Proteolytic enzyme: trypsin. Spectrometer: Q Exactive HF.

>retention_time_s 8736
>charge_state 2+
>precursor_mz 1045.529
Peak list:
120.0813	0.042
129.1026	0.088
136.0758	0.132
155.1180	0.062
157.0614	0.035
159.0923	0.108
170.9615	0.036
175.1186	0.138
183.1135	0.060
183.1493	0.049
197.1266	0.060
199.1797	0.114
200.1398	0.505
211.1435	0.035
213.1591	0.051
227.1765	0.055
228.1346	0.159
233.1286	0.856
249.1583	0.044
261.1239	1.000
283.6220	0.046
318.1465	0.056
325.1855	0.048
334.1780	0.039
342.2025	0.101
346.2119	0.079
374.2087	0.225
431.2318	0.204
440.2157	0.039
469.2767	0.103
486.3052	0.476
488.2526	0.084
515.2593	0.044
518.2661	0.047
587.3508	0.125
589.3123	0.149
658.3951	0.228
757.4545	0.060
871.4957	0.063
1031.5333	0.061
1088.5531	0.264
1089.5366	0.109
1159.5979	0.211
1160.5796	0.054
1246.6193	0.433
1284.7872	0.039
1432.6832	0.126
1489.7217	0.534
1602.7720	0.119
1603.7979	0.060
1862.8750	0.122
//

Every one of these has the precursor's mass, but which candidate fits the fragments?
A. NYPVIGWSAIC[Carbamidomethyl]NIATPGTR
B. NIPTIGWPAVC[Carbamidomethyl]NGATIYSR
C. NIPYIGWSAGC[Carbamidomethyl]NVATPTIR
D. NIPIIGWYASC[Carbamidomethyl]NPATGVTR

NIPYIGWSAGC[Carbamidomethyl]NVATPTIR, candidate C. Match counts for b and y ions: 1 for A, 3 for B, 15 for C and 3 for D.

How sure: 99%
Ion assignments: imm Y at 136.0758, imm W at 159.0923, y1 at 175.1186, int. IP-CO at 183.1493, a2 at 200.1398, int. IP at 211.1435, b2 at 228.1346, int. PY-CO at 233.1286, int. PY at 261.1239, b3 at 325.1855, int. YIG at 334.1780, int. IPY at 374.2087, int. PYIG at 431.2318, y4-NH3 at 469.2767, y4 at 486.3052, b4 at 488.2526, y5 at 587.3508, y6 at 658.3951, y7 at 757.4545, y8 at 871.4957, y9 at 1031.5333, y10 at 1088.5531, y11 at 1159.5979, y12 at 1246.6193, b13 at 1432.6832, y14 at 1489.7217